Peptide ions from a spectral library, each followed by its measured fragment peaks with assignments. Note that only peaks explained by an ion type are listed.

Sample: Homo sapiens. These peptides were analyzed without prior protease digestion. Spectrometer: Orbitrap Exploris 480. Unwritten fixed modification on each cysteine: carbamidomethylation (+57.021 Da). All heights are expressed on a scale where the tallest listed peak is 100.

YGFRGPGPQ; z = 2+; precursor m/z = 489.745
101.071 4 [imm. Q]
120.081 22 [imm. F]
130.051 5 [y1-NH3+]
136.076 100 [imm. Y]
147.077 9 [y1+]
155.082 4 [int GP]
193.098 8 [a2+]
221.093 14 [b2+]
227.104 6 [y2-NH3+]
244.130 39 [y2+]
301.152 5 [y3+]
398.206 6 [y4+]
408.212 8 [y8++]
416.710 7 [b8++]
455.227 9 [y5+]
480.738 6 [p-H2O++]
481.231 10 [p-NH3++]
524.262 10 [b4+]
581.285 11 [b5+]
611.327 16 [y6+]
678.339 5 [b6+]
707.364 7 [a7+]
735.359 78 [b7+]
741.375 4 [y7-NH3+]
758.397 29 [y7+]
798.393 10 [y8-NH3+]
815.418 70 [y8+]
Posterior probability: 0.99

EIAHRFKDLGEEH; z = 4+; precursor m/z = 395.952
102.055 14 [a1+]
110.071 31 [imm. H]
120.081 7 [imm. F]
156.077 38 [y1+]
215.139 15 [a2+]
225.123 4 [b2-H2O+]
267.109 10 [y2-H2O+]
285.120 11 [y2+]
335.420 6 [y11++++]
377.524 7 [y9+++]
391.449 100 [p-H2O++++]
391.699 95 [p-NH3++++]
414.160 6 [y3+]
423.211 30 [y10+++]
432.744 5 [b7-H2O++]
446.890 48 [y11+++]
471.184 30 [y4+]
484.585 5 [y12+++]
490.259 19 [b8-H2O++]
547.301 4 [int RFKD]
565.786 4 [y9++]
584.267 6 [y5+]
639.836 4 [b11-H2O++]
699.299 4 [y6+]
Posterior probability: 0.99

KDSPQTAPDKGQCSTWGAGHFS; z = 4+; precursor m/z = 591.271
101.071 11 [imm. Q]
110.072 17 [imm. H]
120.081 15 [imm. F]
133.043 10 [imm. C(cam)]
159.092 96 [imm. W]
244.131 10 [b2+]
278.641 13 [b5++]
320.160 55 [b6-H2O++]
323.146 16 [int GAGH]
329.165 23 [b6++]
331.161 10 [b3+]
341.185 10 [int PDK]
355.678 32 [b7-H2O++]
381.172 14 [y7++]
390.179 10 [y3+]
447.199 16 [y4+]
518.236 15 [y5+]
556.273 26 [b5+]
575.259 100 [y6+]
627.307 10 [b12++]
639.312 41 [b6-H2O+]
657.323 38 [b6+]
686.292 11 [int PDKGQC]
707.328 9 [b13++]
710.351 10 [b7-H2O+]
728.360 47 [b7+]
741.840 9 [b14-H2O++]
742.334 10 [b14-NH3++]
761.339 57 [y7+]
792.361 25 [b15-H2O++]
801.367 26 [b15++]
817.857 76 [y15++]
862.386 13 [y8+]
Posterior probability: 0.99

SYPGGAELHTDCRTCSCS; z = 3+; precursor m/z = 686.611
106.050 3 [y1+]
110.072 7 [imm. H]
136.076 7 [imm. Y]
223.108 65 [a2+]
251.103 11 [b2+]
412.186 4 [int PGGAE]
525.270 5 [int PGGAEL]
603.246 100 [y16+++]
642.232 4 [y10++]
698.773 4 [y11++]
827.326 9 [y14++]
846.837 4 [y15-H2O++]
855.840 32 [y15++]
895.354 6 [y16-H2O++]
904.366 65 [y16++]
930.325 7 [y7+]
1045.351 5 [y8+]
1146.400 9 [y9+]
1283.465 6 [y10+]
Posterior probability: 0.99